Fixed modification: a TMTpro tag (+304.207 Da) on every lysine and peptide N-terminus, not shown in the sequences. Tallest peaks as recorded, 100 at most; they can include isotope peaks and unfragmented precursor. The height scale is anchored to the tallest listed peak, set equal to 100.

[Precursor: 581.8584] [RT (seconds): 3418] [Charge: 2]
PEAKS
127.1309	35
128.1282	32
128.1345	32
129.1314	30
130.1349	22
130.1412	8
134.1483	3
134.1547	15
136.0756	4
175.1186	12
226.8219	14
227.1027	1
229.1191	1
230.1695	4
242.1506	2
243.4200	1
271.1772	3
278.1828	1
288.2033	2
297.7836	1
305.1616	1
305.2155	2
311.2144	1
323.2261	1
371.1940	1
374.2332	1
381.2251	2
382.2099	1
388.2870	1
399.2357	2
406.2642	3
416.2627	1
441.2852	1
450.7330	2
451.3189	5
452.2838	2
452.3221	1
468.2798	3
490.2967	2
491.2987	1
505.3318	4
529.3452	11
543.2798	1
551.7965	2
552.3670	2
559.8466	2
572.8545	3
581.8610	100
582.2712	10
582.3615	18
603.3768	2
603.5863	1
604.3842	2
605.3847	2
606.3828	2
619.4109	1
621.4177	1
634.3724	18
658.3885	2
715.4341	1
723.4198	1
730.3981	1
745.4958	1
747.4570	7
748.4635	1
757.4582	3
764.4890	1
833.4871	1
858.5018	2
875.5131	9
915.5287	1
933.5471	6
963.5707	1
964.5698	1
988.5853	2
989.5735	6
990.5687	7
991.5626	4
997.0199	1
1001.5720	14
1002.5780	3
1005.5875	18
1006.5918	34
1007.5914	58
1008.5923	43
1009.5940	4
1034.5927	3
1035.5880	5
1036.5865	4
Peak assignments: {"175.1186": "y1 +R", "288.2033": "y2 +I", "416.2627": "y3 +Q", "529.3452": "y4 +I", "658.3885": "y5 +E", "757.4582": "y6 +V", "406.2642": "b1 +T", "505.3318": "b2 +V", "634.3724": "b3 +E", "747.4570": "b4 +I", "875.5131": "b5 +Q", "271.1772": "y2-NH3", "399.2357": "y3-NH3", "606.3828": "a3", "572.8545": "parent-H2O^2", "581.8610": "parent^2", "371.1940": "EIQ internal", "305.2155": "tag ion", "127.1309": "reporter ion", "128.1282": "reporter ion", "128.1345": "reporter ion", "129.1314": "reporter ion", "130.1349": "reporter ion", "130.1412": "reporter ion", "134.1483": "reporter ion", "134.1547": "reporter ion", "582.3615": "parent^2 iso1", "748.4635": "b4 iso1"}
Interpretation: TVEIQIR (99%)
PTMs: only the fixed ones
Calculated monoisotopic mass: 1161.7042 Da
Share of listed intensity explained: 56%
Backbone bonds with an ion: 6 of 6
Observed mass: 1161.702 Da
Stretches of unproven order: none

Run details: The proteins underwent trypsin digestion. Acquisition was done on Orbitrap Fusion Lumos.